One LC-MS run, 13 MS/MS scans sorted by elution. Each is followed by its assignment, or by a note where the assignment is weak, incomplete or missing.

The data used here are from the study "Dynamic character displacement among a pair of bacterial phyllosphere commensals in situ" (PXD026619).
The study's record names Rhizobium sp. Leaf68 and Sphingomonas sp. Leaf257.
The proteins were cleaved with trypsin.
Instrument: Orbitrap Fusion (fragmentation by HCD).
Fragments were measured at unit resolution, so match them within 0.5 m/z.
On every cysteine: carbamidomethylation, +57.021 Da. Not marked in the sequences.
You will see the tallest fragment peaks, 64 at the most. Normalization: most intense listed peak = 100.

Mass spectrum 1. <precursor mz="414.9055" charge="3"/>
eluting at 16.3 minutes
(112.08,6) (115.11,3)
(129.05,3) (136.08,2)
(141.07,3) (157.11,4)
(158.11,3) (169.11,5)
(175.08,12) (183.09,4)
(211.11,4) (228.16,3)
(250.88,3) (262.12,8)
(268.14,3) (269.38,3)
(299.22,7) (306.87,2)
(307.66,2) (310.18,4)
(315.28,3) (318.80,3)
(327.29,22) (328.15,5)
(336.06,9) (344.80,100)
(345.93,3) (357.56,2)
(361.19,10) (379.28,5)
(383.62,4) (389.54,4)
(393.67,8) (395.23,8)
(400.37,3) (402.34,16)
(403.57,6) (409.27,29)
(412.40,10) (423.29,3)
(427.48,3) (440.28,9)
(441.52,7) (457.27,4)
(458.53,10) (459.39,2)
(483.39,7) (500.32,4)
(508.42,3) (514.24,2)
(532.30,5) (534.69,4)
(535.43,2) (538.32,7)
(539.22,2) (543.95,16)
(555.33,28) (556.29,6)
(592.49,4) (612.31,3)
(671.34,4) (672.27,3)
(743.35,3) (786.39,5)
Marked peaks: 175.08 [y1 +R] | 262.12 [y2 +S] | 361.19 [y3 +V] | 344.80 [y6^2+ +GNR] | 402.34 [y7^2+ +N[+0.9840]] | 458.53 [y8^2+ +I] | 508.42 [y9^2+ +V] | 543.95 [y10^2+ +A] | 228.16 [b2 +RA] | 327.29 [b3 +V] | 440.28 [b4 +I] | 555.33 [b5 +N[+0.9840]] | 612.31 [b6 +G] | 157.11 [y1-H2O] | 310.18 [b3-NH3] | 423.29 [b4-NH3] | 129.05 [a1] | 299.22 [a3] | 409.27 [prec-H2O^3+] | 556.29 [b5 iso1]
Proposed peptide: RAVIN[+0.9840]GNRVSR 99%
Mass error: -0.5 ppm; Matched intensity: 62%

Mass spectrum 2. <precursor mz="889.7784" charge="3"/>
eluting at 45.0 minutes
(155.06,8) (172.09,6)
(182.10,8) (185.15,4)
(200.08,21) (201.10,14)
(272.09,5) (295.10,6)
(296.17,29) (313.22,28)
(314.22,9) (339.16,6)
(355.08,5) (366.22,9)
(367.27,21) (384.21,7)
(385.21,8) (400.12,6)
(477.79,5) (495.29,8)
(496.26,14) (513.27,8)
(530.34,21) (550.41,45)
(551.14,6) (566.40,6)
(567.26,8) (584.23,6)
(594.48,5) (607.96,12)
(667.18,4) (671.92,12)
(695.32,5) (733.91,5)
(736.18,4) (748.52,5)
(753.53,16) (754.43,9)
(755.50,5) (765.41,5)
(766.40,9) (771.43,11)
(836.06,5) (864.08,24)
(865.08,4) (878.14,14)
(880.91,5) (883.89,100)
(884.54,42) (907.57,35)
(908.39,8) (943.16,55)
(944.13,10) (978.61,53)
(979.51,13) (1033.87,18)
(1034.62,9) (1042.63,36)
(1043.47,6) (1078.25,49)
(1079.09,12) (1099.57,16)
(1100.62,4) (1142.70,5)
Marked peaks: 530.34 [y5] | 1042.63 [y9] | 1099.57 [y10 +G] | 550.41 [y10^2+] | 607.96 [y11^2+ +N[+0.9840]] | 671.92 [y12^2+ +Q] | 736.18 [y13^2+ +Q] | 771.43 [y14^2+ +A] | 864.08 [y16^2+ +GQ] | 907.57 [y17^2+ +S] | 943.16 [y18^2+ +A] | 978.61 [y19^2+ +A] | 1078.25 [y21^2+ +AQ] | 1142.70 [y22^2+ +E] | 200.08 [b2 +QA] | 313.22 [b3 +L] | 384.21 [b4 +A] | 513.27 [b5 +E] | 584.23 [b6 +A] | 272.09 [y3-NH3] | 385.21 [y4-NH3] | 182.10 [b2-H2O] | 296.17 [b3-NH3] | 366.22 [b4-H2O] | 367.27 [b4-NH3] | 495.29 [b5-H2O] | 496.26 [b5-NH3] | 566.40 [b6-H2O] | 567.26 [b6-NH3] | 765.41 [b8-H2O] | 766.40 [b8-NH3] | 172.09 [a2] | 883.89 [prec-H2O^3+] | 1043.47 [y9 iso1] | 1100.62 [y10 iso1]
Proposed peptide: QALAEAQAASGQAQQN[+0.9840]GQRLDQLGGR 90%; else QALAEAQAASGQAQQNGQ[+0.9840]RLDQLGGR 5%
Mass error: +0.5 ppm; Matched intensity: 72%

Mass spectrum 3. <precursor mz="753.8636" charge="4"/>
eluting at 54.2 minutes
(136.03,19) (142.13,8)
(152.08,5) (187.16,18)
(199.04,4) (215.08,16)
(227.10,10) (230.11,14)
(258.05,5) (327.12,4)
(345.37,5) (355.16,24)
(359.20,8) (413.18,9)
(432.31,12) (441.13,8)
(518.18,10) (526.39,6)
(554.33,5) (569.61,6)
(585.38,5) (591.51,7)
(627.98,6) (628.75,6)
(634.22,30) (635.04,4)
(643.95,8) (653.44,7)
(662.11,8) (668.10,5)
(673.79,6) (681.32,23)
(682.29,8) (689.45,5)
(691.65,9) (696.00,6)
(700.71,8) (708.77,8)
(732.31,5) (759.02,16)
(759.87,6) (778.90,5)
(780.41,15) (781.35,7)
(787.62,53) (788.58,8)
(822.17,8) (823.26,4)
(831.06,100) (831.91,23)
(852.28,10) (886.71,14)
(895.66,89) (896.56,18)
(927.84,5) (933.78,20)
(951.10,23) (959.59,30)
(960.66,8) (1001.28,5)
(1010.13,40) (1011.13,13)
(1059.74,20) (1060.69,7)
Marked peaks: 413.18 [y3 +HTR] | 526.39 [y4 +L] | 689.45 [y5 +Y] | 345.37 [y5^2+] | 643.95 [y11^2+] | 759.02 [y13^2+ +TE] | 787.62 [y14^2+ +G] | 831.06 [y15^2+ +S] | 959.59 [y17^2+ +Q[+0.9840]Q] | 1010.13 [y18^2+ +T] | 1059.74 [y19^2+ +V] | 215.08 [b2 +LT] | 441.13 [b4 +PE] | 732.31 [b6 +QY] | 187.16 [a2] | 933.78 [y24^3+ or b16-NH3^2+] | 136.03 [imm. Y]
Proposed peptide: LTPEQYYVTQ[+0.9840]QSGTERPGTGEYLHTR 55%; else LTPEQYYVTQQ[+0.9840]SGTERPGTGEYLHTR 40%

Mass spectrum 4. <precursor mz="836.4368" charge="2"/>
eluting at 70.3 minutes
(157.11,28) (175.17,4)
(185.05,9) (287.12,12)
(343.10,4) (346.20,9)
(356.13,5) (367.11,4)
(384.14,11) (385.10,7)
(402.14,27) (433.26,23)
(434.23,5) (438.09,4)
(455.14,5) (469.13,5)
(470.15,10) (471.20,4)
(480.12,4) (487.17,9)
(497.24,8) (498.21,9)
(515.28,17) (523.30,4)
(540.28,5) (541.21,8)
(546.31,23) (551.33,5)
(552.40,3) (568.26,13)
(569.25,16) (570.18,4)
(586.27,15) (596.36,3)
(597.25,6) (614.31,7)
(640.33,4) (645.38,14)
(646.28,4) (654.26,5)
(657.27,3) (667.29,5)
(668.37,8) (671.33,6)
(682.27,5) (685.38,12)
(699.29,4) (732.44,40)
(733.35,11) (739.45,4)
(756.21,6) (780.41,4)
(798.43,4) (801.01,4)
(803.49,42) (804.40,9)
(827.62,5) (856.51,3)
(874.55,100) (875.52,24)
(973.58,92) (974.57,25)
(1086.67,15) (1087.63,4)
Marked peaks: 175.17 [y1 +R] | 346.20 [y3 +GN] | 433.26 [y4 +S] | 546.31 [y5 +L] | 645.38 [y6 +V] | 732.44 [y7 +S] | 803.49 [y8 +A] | 402.14 [y8^2+] | 874.55 [y9 +A] | 973.58 [y10 +V] | 487.17 [y10^2+] | 1086.67 [y11 +I] | 801.01 [y16^2+] | 185.05 [b2 +AI] | 586.27 [b6] | 699.29 [b7 +I] | 798.43 [b8 +V] | 856.51 [y9-H2O] | 568.26 [b6-H2O] | 569.25 [b6-NH3] | 682.27 [b7-NH3] | 780.41 [b8-H2O] | 671.33 [a7] | 157.11 [y1-H2O or a2] | 827.62 [prec-H2O^2+] | 434.23 [y4 iso1] | 570.18 [b6-NH3 iso1] | 646.28 [y6 iso1] | 733.35 [y7 iso1] | 804.40 [y8 iso1] | 875.52 [y9 iso1] | 974.57 [y10 iso1] | 1087.63 [y11 iso1]
Proposed peptide: AIN[+0.9840]GNDIVAASVLSGNR 60%; else AINGN[+0.9840]DIVAASVLSGNR 40%

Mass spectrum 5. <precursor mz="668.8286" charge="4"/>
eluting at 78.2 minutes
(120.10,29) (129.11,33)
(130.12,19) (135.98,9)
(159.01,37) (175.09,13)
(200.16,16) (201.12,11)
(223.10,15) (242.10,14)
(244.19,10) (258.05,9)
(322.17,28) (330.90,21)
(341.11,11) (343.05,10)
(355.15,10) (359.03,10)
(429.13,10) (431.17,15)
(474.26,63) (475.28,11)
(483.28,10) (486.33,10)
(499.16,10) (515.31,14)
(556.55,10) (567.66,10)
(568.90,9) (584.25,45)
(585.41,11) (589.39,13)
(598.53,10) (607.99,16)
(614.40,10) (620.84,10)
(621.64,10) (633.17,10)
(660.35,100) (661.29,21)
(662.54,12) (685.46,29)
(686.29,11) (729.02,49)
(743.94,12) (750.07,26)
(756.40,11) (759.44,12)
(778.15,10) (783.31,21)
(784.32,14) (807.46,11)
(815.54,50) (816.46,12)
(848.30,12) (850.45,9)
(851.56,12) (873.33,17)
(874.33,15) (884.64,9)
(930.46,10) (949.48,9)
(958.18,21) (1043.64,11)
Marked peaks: 175.09 [y1 +R] | 244.19 [y4^2+ +SKP] | 584.25 [y5 +P] | 756.40 [y7 +GD] | 884.64 [y8 +K] | 620.84 [y12^2+] | 685.46 [y13^2+ +E] | 750.07 [y14^2+ +E] | 815.54 [y15^2+ +M] | 483.28 [b4] | 242.10 [b4^2+] | 783.31 [b6 +WN] | 930.46 [b7 +F] | 1043.64 [b8 +L] | 120.10 [imm. F] | 159.01 [imm. W] | 585.41 [y5 iso1] | 784.32 [b6 iso1]
Proposed peptide: [+43.0058]-ARPDWNFLMEEGGEIKGDPSKPR 75%; else none of these 25%

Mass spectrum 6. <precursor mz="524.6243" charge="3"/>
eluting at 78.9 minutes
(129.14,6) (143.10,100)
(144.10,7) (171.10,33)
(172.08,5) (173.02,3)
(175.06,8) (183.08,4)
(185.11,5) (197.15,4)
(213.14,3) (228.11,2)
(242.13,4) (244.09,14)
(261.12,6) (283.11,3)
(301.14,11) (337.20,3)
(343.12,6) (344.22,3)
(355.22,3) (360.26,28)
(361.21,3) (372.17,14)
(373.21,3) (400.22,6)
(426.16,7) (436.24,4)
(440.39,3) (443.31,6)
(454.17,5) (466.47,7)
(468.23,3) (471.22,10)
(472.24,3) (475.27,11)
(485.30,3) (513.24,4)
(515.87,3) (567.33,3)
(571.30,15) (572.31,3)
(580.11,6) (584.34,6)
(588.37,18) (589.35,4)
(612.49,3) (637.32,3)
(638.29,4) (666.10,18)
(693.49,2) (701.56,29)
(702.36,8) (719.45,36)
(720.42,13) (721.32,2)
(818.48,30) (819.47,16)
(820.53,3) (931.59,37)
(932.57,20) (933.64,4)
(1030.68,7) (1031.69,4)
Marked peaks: 175.06 [y1 +R] | 360.26 [y3 +GK] | 475.27 [y4 +N[+0.9840]] | 588.37 [y5 +L] | 719.45 [y6 +M] | 818.48 [y7 +V] | 931.59 [y8 +L] | 466.47 [y8^2+] | 1030.68 [y9 +V] | 515.87 [y9^2+] | 580.11 [y10^2+ +Q] | 637.32 [y11^2+ +D] | 666.10 [y12^2+ +G] | 701.56 [y13^2+ +A] | 171.10 [b2 +GL] | 242.13 [b3 +A] | 143.10 [a2] | 571.30 [y5-NH3 or y10-NH3^2+] | 361.21 [y3 iso1] | 589.35 [y5 iso1] | 720.42 [y6 iso1] | 819.47 [y7 iso1] | 932.57 [y8 iso1] | 1031.69 [y9 iso1]
Proposed peptide: GLAGDQVLVMLN[+0.9840]GKR 80%; else none of these 20%

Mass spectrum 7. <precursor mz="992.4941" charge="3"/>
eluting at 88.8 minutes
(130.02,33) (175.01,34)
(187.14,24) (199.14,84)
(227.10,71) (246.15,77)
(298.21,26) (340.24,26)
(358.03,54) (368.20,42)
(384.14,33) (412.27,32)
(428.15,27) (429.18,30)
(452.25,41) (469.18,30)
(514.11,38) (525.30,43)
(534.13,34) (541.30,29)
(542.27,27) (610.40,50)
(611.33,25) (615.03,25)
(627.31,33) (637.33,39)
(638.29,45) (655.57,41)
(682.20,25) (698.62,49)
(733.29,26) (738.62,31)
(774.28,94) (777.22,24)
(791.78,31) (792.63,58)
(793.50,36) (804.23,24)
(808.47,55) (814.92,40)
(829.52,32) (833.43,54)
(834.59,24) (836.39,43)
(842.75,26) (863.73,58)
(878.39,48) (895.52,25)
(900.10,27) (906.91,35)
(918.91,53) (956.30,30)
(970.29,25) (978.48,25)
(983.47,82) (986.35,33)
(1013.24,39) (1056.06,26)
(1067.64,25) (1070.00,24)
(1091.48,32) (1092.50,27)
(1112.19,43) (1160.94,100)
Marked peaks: 175.01 [y1 +R] | 246.15 [y2 +A] | 733.29 [y7] | 1091.48 [y11] | 615.03 [y12^2+ +H] | 918.91 [y18^2+] | 983.47 [y19^2+ +E] | 1112.19 [y22^2+ +TGV] | 1160.94 [y23^2+ +P] | 774.28 [y23^3+] | 227.10 [b2 +IL] | 298.21 [b3 +A] | 412.27 [b4 +N] | 469.18 [b5 +G] | 199.14 [a2] | 836.39 [y24^3+ or b8-NH3] | 986.35 [prec-H2O^3+] | 1092.50 [y11 iso1]
Proposed peptide: ILANGWPTGVEVAHAMVHGGPFPSTSDAR via the M+1 peak 99%
Matched intensity: 36%

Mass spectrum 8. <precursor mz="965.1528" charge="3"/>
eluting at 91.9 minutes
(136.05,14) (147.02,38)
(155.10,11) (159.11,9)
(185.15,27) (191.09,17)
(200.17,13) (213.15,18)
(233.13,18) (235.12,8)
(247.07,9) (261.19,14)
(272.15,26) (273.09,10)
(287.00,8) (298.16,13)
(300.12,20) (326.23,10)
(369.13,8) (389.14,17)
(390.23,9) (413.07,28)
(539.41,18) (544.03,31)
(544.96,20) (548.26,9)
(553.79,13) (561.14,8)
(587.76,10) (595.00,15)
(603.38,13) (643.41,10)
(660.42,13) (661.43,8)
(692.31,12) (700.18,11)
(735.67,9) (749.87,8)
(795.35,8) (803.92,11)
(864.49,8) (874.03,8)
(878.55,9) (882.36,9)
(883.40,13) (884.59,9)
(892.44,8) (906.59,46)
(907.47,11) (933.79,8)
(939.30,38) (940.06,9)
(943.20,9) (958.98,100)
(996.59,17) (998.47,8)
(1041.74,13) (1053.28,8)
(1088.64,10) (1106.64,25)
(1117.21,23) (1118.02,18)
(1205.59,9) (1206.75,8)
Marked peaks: 692.31 [y5] | 1106.64 [y9] | 553.79 [y9^2+] | 882.36 [y15^2+] | 939.30 [y16^2+ +I] | 996.59 [y17^2+ +D] | 1053.28 [y18^2+ +L] | 1117.21 [y20^2+ +GA] | 200.17 [b2 +QA] | 561.14 [b5 +DDM] | 660.42 [b6 +V] | 298.16 [b3-NH3] | 413.07 [b4-NH3] | 544.03 [b5-NH3] | 700.18 [b7-NH3] | 883.40 [b9-H2O] | 287.00 [a3] | 1088.64 [y19^2+ or y9-H2O] | 958.98 [prec-H2O^3+] | 136.05 [imm. Y]
Proposed peptide: QADDMVGALDIRETVTAPETSYQILR via the M+1 peak 90%
Matched intensity: 41%

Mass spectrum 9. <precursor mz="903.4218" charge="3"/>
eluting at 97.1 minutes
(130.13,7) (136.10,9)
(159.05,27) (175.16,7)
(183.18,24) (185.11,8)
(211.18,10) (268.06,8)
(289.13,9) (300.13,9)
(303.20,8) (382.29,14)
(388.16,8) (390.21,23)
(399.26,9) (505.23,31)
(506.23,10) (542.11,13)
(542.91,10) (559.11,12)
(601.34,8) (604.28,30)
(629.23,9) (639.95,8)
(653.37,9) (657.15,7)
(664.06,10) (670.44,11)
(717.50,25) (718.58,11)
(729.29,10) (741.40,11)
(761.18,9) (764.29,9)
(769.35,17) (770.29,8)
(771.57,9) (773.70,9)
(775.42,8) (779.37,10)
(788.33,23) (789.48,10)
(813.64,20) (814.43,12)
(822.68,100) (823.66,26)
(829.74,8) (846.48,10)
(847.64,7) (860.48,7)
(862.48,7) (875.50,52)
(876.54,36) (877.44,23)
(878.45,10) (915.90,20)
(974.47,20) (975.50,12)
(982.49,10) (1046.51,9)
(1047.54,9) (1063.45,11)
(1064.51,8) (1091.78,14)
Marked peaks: 175.16 [y1 +R] | 303.20 [y3 +AG] | 390.21 [y4 +S] | 505.23 [y5 +D] | 604.28 [y6 +V] | 788.33 [y8 +AL] | 875.50 [y9 +S] | 974.47 [y10 +V] | 822.68 [y16^2+] | 388.16 [b3 +MQQ] | 764.29 [b6 +DM[+15.9949]N] | 1063.45 [b8 +LW] | 717.50 [y14^2+ or y7] | 159.05 [imm. W] | 506.23 [y5 iso1] | 789.48 [y8 iso1] | 876.54 [y9 iso1] | 975.50 [y10 iso1] | 1064.51 [b8 iso1]
Proposed peptide: MQQDM[+15.9949]NLWPIGNCQVSALVDSAGR via the M+2 peak 90%; else M[+15.9949]QQDMNLWPIGNCQVSALVDSAGR via the M+2 peak 10%
Matched intensity: 47%

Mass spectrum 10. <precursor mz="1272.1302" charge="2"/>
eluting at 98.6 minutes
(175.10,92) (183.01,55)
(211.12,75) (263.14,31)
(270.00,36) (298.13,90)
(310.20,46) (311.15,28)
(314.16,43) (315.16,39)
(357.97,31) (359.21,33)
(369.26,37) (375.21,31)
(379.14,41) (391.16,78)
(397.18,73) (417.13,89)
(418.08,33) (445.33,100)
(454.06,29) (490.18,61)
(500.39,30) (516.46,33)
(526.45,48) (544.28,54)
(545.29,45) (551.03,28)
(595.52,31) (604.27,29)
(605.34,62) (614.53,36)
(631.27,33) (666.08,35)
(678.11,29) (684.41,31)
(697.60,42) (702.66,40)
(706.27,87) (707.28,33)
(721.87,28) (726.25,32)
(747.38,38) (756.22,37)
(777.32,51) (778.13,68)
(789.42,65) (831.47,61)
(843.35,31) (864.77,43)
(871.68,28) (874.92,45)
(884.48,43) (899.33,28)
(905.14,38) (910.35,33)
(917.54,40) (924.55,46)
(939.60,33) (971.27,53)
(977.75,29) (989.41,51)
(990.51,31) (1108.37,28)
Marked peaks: 175.10 [y1 +R] | 391.16 [y3 +SE] | 490.18 [y4 +V] | 605.34 [y5 +D] | 706.27 [y6 +T] | 777.32 [y7 +A] | 924.55 [y8 +F] | 445.33 [b4] | 544.28 [b5 +V] | 631.27 [b6 +S] | 831.47 [b8 +AE] | 989.41 [b10 +GT] | 314.16 [b3-H2O] | 707.28 [y6 iso1] | 990.51 [b10 iso1]
Proposed peptide: FSPLVSAEGTPIGAYQFATDVSER via the M+1 peak 99%
Matched intensity: 31%

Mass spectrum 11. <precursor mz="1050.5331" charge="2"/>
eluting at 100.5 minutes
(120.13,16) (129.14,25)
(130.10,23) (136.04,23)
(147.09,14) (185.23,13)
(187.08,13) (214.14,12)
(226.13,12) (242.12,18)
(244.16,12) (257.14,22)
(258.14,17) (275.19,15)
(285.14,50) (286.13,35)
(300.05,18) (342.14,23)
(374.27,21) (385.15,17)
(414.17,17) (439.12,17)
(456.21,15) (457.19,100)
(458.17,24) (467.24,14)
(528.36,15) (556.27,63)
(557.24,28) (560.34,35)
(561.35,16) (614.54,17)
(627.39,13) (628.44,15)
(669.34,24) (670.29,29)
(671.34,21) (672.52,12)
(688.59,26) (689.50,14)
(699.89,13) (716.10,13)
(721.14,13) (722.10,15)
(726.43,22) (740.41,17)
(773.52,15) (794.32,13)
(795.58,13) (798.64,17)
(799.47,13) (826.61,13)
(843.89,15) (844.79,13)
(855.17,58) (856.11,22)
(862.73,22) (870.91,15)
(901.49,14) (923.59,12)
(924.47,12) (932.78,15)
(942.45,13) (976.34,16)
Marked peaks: 147.09 [y1 +K] | 275.19 [y2 +Q] | 374.27 [y3 +V] | 560.34 [y5 +GE] | 901.49 [y8 +NVQ] | 285.14 [b3 +[+43.0058]-GAL] | 342.14 [b4 +G] | 457.19 [b5 +D] | 556.27 [b6 +V] | 669.34 [b7 +L] | 726.43 [b8 +G] | 129.14 [y1-H2O] | 439.12 [b5-H2O] | 528.36 [a6] | 257.14 [a3 or y2-H2O] | 458.17 [b5 iso1] | 557.24 [b6 iso1] | 561.35 [y5 iso1]
Proposed peptide: [+43.0058]-GALGDVLGSLGSENVQGEVQK 90%
Mass error: +1.0 ppm; Matched intensity: 40%

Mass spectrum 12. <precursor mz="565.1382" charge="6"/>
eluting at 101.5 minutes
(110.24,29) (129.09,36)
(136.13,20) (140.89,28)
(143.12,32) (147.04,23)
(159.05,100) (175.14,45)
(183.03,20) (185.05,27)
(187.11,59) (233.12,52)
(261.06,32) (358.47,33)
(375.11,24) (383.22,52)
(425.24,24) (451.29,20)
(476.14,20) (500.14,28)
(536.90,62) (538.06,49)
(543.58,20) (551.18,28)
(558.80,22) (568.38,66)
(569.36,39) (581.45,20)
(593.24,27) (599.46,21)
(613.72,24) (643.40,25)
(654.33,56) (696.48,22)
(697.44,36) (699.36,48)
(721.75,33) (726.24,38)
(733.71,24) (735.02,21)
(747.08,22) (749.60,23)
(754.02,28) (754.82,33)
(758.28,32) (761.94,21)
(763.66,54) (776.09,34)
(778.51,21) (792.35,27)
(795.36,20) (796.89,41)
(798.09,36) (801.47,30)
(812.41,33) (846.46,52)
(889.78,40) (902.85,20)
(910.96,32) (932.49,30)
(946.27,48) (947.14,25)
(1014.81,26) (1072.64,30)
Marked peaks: 175.14 [y1 +R] | 383.22 [y3 +AH] | 568.38 [y5 +GQ] | 699.36 [y6 +M] | 812.41 [y7 +I] | 1072.64 [y9 +PY] | 536.90 [y9^2+] | 697.44 [y12^2+ +ALH] | 754.02 [y13^2+ +I] | 932.49 [y17^2+] | 654.33 [y18^3+ +P] | 758.28 [y20^3+ +RR] | 187.11 [b2 +DA] | 761.94 [b14^2+] | 726.24 [b21^3+] | 795.36 [y7-NH3] | 159.05 [a2] | 110.24 [imm. H] | 136.13 [imm. Y]
Proposed peptide: DAVAQLLSEADRRPSVLGIALHPYIMGQAHR via the M+1 peak 90%; else DAVAQ[+0.9840]LLSEADRRPSVLGIALHPYIMGQAHR 10%
Matched intensity: 38%

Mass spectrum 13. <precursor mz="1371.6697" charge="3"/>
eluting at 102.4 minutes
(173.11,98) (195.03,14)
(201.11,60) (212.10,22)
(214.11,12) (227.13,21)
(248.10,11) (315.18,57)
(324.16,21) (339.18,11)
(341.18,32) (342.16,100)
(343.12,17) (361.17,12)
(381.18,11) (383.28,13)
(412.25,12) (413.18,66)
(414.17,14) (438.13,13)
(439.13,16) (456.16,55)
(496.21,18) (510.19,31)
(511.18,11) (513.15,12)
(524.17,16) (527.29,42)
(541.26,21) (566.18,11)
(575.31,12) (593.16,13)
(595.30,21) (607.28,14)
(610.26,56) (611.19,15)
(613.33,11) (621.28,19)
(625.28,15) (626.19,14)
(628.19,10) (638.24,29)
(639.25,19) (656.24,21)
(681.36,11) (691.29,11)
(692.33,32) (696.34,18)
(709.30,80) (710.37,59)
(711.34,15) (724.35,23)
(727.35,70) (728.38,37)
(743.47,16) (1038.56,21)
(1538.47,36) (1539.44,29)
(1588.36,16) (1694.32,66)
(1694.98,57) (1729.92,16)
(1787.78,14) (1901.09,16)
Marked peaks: 248.10 [y2 +TK] | 361.17 [y3 +L] | 575.31 [y5 +TL] | 743.47 [y7 +PA] | 201.11 [b2 +TV] | 315.18 [b3 +N] | 412.25 [b4 +P] | 541.26 [b5 +E] | 656.24 [b6 +D] | 727.35 [b7 +A] | 1038.56 [b10 +PDV] | 524.17 [b5-NH3] | 638.24 [b6-H2O] | 709.30 [b7-H2O] | 173.11 [a2] | 728.38 [b7 iso1]
Proposed peptide: TVNPEDAPDVPEVITIDFERGDGVALN[+0.9840]GEACSPATLLTK via the M+1 peak 85%; else none of these 15%
Matched intensity: 32%